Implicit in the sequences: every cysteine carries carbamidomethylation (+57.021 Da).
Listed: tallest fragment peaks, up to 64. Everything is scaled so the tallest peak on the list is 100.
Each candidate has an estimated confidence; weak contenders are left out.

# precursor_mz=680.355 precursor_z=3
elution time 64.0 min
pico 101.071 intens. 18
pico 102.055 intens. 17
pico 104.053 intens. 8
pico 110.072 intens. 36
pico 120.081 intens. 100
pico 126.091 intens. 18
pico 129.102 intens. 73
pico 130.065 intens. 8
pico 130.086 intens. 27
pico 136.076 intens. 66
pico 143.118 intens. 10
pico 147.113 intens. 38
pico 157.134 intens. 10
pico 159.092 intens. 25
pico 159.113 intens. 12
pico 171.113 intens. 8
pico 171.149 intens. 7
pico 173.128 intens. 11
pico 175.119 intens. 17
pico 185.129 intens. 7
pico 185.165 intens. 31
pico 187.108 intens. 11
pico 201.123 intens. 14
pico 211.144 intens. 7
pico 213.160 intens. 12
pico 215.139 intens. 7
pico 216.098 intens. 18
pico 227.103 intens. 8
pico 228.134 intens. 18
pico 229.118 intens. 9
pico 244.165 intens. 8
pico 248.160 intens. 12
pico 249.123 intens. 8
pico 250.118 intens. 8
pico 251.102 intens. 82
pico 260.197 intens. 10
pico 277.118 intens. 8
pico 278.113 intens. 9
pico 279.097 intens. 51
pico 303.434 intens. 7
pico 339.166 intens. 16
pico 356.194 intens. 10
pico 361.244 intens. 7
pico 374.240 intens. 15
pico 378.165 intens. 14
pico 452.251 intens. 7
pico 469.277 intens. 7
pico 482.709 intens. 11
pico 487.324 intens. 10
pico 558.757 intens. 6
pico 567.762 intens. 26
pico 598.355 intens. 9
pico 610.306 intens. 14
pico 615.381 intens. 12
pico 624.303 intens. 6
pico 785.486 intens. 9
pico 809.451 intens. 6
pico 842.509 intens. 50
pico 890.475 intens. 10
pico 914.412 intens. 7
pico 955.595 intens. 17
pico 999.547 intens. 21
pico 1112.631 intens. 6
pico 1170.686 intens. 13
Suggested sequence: DYVSQFEGSALGK[+42.0106]QLNLK (probable, 90%)
Mods: acetylation on K13
Backbone bonds with an ion: 11 of 17
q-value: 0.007
Source protein: Apolipoprotein A-I (APOA1, P02647)
Organism: Homo sapiens
Ions assigned: 120.081 [Imm-F] | 251.102 [a2+] | 129.102 [y1-H2O+] | 136.076 [Imm-Y] | 279.097 [b2+] | 842.509 [y7+] | 147.113 [y1+] | 130.086 [y1-NH3+] | 126.091 [Imm-K(ac)-NH3] | 228.134 [internal GK[+42.0106]] | 216.098 [internal SQ] | 101.071 [Imm-Q] | 102.055 [Imm-E] | 955.595 [y8+] | 374.240 [y3+] | 378.165 [b3+] | 1170.686 [y11+] | 615.381 [y5+] | 159.113 [internal VS-CO] | 187.108 [internal VS] | 356.194 [internal GK[+42.0106]Q] | 143.118 [Imm-K(ac)] | 487.324 [y4+] | 260.197 [y2+] | 157.134 [internal AL-CO] | 598.355 [y5-NH3+] | 785.486 [y6+] | 244.165 [y4++] | 249.123 [internal FE-CO] | 277.118 [internal FE] | 171.113 [internal LG] | 469.277 [internal LGK[+42.0106]Q] | 185.129 [internal AL]

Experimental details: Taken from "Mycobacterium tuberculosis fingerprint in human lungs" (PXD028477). Species in the dataset: Homo sapiens and Mycobacterium tuberculosis H37Rv. Experimental condition: material: exhaled breath condensate; extract: total protein, trypsin digest. Protein digestion was performed with trypsin. Instrument: Q Exactive HF-X.